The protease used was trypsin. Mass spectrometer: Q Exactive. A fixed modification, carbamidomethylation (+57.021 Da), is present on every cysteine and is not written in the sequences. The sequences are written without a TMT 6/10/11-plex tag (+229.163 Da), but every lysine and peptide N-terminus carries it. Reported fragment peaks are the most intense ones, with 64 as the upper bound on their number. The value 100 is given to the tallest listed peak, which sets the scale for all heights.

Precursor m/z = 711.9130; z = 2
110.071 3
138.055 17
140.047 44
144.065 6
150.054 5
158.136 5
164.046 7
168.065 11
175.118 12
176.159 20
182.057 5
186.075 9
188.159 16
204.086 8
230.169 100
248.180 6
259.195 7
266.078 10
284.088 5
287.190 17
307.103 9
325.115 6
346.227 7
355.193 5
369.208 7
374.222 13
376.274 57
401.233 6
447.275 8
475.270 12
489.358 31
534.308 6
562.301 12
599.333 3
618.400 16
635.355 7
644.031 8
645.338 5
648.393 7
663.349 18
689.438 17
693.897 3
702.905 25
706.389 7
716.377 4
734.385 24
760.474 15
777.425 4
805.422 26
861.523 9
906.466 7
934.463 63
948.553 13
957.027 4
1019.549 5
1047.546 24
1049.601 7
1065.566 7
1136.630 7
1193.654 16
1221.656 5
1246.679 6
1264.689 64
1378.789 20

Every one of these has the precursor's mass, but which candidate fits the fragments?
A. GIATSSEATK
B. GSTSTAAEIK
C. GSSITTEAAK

Answer: B

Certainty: 99%
Explained peaks:
230.169 whole tag
934.463 b(8)
376.274 y(1)
489.358 y(2)
805.422 b(7)
702.905 p-H2O++
734.385 b(6)
1047.546 b(9)
663.349 b(5)
689.438 y(4)
287.190 b(1)
618.400 y(3)
760.474 y(5)
948.553 y(7)
374.222 b(2)
475.270 b(3)
562.301 b(4)
861.523 y(6)
447.275 a(3)
1136.630 y(9)
906.466 a(8)
635.355 a(5)
1049.601 y(8)
259.195 a(1)
706.389 a(6)
346.227 a(2)
534.308 a(4)
1019.549 a(9)
645.338 b(5)-H2O
777.425 a(7)
716.377 b(6)-H2O